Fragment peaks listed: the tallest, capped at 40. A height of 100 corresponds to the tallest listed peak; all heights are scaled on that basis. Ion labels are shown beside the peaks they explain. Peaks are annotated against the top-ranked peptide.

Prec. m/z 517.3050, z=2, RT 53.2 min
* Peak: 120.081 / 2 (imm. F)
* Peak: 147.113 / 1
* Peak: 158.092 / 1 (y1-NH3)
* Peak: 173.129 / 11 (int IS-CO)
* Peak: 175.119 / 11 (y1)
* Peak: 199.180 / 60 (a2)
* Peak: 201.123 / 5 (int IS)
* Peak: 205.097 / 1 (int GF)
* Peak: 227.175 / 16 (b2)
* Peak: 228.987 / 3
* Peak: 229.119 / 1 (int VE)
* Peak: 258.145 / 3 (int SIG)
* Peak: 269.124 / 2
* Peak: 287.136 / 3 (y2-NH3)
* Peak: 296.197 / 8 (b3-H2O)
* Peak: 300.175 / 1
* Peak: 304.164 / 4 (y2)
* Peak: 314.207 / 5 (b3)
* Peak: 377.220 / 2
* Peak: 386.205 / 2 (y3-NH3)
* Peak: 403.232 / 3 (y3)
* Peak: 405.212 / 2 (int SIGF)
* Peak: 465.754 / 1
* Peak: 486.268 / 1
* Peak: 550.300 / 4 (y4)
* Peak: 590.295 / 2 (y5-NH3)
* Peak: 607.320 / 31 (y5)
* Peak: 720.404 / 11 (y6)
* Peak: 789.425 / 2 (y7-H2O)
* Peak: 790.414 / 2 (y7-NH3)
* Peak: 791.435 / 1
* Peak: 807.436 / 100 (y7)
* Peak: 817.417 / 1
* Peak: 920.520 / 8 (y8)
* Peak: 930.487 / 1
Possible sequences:
1. LISIGFVER (confident, 99%)
Modified residues: none
Elemental formula: C48H80N12O13
Monoisotopic mass: 1032.5968 Da
Precursor mass error: -1.3 ppm
Share of listed intensity explained: 95%
Observed mass: 1032.595 Da

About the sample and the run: Proteolysis was carried out with trypsin. Recorded with HCD fragmentation (instrument: Orbitrap Exploris 480).